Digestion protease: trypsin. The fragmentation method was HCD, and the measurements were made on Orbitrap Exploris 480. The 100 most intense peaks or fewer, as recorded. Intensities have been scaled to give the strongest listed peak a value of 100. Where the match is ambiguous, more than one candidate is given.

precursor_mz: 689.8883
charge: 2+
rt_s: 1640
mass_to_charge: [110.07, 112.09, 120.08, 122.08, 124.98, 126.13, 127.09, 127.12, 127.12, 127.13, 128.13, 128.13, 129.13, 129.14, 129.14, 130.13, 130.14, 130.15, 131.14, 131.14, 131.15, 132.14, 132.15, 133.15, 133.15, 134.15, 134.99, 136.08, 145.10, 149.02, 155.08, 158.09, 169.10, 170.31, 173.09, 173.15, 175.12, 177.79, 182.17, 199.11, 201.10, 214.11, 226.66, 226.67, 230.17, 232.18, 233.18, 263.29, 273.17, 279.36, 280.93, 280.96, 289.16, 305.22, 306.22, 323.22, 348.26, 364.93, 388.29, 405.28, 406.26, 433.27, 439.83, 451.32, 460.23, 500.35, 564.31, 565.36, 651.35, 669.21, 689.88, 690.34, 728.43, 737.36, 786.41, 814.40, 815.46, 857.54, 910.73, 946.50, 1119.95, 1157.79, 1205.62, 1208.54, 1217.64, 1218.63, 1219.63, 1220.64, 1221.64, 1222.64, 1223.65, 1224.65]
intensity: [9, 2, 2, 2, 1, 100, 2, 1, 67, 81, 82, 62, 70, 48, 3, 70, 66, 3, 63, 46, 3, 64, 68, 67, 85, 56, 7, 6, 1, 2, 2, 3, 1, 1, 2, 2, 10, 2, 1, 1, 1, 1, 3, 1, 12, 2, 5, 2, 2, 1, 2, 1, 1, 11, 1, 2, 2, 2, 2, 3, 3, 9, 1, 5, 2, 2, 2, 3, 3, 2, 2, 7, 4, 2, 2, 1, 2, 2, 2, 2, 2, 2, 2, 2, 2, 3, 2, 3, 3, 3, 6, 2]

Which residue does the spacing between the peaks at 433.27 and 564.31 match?
With a residue mass of 131.04, methionine (M) matches the gap of 131.04.

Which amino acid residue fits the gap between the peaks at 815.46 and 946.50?
Peak-to-peak difference 131.04; matches methionine (M), residue mass 131.04.

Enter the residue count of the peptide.
7 amino acid residues.

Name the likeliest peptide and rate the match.
1. [TMTpro]-QMSYGGK[TMTpro] (0.99)

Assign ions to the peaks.
tag reporter = 126.13 | tag reporter = 127.12 | tag reporter = 127.12 | tag reporter = 127.13 | tag reporter = 128.13 | tag reporter = 128.13 | tag reporter = 129.13 | tag reporter = 129.14 | tag reporter = 129.14 | tag reporter = 130.13 | tag reporter = 130.14 | tag reporter = 130.15 | tag reporter = 131.14 | tag reporter = 131.14 | tag reporter = 131.15 | tag reporter = 132.14 | tag reporter = 132.15 | tag reporter = 133.15 | tag reporter = 133.15 | tag reporter = 134.15 | imm. Y = 136.08 | whole tag = 305.22 | whole tag M+1 = 306.22 | a1 = 405.28 | b1 = 433.27 | y1 = 451.32 | b2 = 564.31 | y3 = 565.36 | b3 = 651.35 | prec²⁺ = 689.88 | y4 = 728.43 | a4 = 786.41 | b4 = 814.40 | y5 = 815.46 | y6 = 946.50

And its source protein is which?
RNA-binding protein 7 (RBM7, Q9Y580), residues 153 to 159.

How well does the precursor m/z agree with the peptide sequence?
A theoretical m/z of 689.8859 puts the error at +3.5 ppm.

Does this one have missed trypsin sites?
Zero.

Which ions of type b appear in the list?
b1, b2, b3 and b4.